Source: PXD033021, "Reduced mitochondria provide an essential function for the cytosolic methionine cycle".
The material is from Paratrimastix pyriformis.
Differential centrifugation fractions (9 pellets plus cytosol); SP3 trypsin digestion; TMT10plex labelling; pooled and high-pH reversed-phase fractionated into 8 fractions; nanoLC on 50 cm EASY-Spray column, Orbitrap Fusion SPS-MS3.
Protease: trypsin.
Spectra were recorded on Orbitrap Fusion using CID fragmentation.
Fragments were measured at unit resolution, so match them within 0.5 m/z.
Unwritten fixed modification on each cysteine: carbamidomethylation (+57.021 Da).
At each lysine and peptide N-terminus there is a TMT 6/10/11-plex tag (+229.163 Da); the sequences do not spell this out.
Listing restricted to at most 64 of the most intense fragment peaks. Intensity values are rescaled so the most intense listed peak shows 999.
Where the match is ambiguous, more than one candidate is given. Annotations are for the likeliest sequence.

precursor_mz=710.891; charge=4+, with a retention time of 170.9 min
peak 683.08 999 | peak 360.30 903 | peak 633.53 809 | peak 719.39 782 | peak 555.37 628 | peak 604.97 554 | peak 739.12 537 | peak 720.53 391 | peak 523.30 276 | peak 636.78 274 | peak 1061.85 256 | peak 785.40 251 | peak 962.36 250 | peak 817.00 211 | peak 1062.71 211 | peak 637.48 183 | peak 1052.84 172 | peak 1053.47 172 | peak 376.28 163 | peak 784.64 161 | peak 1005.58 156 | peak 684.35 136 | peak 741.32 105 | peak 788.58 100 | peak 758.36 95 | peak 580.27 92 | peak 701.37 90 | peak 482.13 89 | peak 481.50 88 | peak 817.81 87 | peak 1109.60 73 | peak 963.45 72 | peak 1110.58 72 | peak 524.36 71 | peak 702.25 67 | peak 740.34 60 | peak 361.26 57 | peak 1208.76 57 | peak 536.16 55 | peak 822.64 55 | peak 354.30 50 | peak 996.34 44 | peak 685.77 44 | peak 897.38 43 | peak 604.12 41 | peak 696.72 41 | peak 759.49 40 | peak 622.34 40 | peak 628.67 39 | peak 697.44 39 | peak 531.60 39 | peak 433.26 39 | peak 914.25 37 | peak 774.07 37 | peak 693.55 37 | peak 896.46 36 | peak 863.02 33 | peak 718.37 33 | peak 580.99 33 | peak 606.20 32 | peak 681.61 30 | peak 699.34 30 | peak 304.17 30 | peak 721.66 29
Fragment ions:
mz,ion
360.30,y4 2+
376.28,y1
523.30,y2
524.36,y2 13C
555.37,b8 2+
604.97,b9 2+
622.34,y3
633.53,b10 2+
636.78,y10 2+
683.08,b11 2+
701.37,y4-H2O or y11-H2O 2+
719.39,y4
720.53,y4 13C
739.12,y12 2+
788.58,y13 2+
817.00,y14 2+
962.36,b7
963.45,b7 13C
1061.85,b19 2+
1109.60,b8
1208.76,b9
Leading candidate: DQGFDAVFVGVGFPAANSIPVFK
P(correct): 0.99
Modified residues: only the fixed ones
Formula: C129[13C]8H204N28[15N]2O35
Monoisotopic mass: 2839.5314 Da
Explained intensity: 70%
Backbone bonds with an ion: 10 of 22
From protein: dihydropyrimidine dehydrogenase (NADP(+)) (PAPYR_2780, A0ABQ8UP25)
Protein positions: 267-289
Taxon: Paratrimastix pyriformis